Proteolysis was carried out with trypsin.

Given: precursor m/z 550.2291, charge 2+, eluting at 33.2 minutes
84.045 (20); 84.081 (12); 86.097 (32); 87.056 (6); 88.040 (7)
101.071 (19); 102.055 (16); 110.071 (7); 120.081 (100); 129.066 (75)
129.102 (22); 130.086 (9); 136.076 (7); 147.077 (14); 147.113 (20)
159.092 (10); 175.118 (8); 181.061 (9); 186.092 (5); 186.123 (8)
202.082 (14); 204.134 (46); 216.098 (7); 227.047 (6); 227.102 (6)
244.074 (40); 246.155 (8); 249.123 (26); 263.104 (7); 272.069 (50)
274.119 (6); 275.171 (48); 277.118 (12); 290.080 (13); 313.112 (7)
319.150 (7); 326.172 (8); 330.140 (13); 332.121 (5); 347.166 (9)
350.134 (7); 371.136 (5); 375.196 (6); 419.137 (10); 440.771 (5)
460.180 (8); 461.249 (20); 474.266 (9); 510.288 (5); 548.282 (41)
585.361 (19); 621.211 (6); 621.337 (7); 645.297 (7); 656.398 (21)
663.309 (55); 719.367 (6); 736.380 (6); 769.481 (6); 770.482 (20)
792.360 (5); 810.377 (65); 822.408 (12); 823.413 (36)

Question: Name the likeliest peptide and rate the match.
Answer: EC(cam)FDSWAGK (99%)

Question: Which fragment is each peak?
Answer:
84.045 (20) [immonium E-H2O]; 84.081 (12) [immonium K-NH3]; 86.097 (32) [unknown]; 87.056 (6) [unknown]; 88.040 (7) [immonium D]
101.071 (19) [int. AG-CO]; 102.055 (16) [a1]; 110.071 (7) [unknown]; 120.081 (100) [immonium F]; 129.066 (75) [int. AG]
129.102 (22) [y1-H2O]; 130.086 (9) [y1-NH3]; 136.076 (7) [unknown]; 147.077 (14) [unknown]; 147.113 (20) [y1]
159.092 (10) [immonium W]; 175.118 (8) [unknown]; 181.061 (9) [unknown]; 186.092 (5) [unknown]; 186.123 (8) [y2-H2O]
202.082 (14) [unknown]; 204.134 (46) [y2]; 216.098 (7) [unknown]; 227.047 (6) [unknown]; 227.102 (6) [unknown]
244.074 (40) [unknown]; 246.155 (8) [unknown]; 249.123 (26) [unknown]; 263.104 (7) [int. FD]; 272.069 (50) [b2-H2O]
274.119 (6) [int. SW]; 275.171 (48) [y3]; 277.118 (12) [unknown]; 290.080 (13) [b2]; 313.112 (7) [unknown]
319.150 (7) [unknown]; 326.172 (8) [unknown]; 330.140 (13) [unknown]; 332.121 (5) [int. FDS-H2O]; 347.166 (9) [unknown]
350.134 (7) [int. FDS]; 371.136 (5) [unknown]; 375.196 (6) [unknown]; 419.137 (10) [b3-H2O]; 440.771 (5) [unknown]
460.180 (8) [int. DSWA]; 461.249 (20) [y4]; 474.266 (9) [unknown]; 510.288 (5) [unknown]; 548.282 (41) [y5]
585.361 (19) [unknown]; 621.211 (6) [unknown]; 621.337 (7) [unknown]; 645.297 (7) [y6-H2O]; 656.398 (21) [unknown]
663.309 (55) [y6]; 719.367 (6) [unknown]; 736.380 (6) [unknown]; 769.481 (6) [unknown]; 770.482 (20) [unknown]
792.360 (5) [y7-H2O]; 810.377 (65) [y7]; 822.408 (12) [unknown]; 823.413 (36) [unknown]

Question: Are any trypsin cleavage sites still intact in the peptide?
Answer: No missed cleavages.

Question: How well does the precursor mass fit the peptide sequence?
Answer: Using the theoretical m/z of 550.2293, one obtains an error of -0.4 ppm.

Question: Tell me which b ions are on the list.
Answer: b2.

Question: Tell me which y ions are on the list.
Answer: y1, y2, y3, y4, y5, y6 and y7.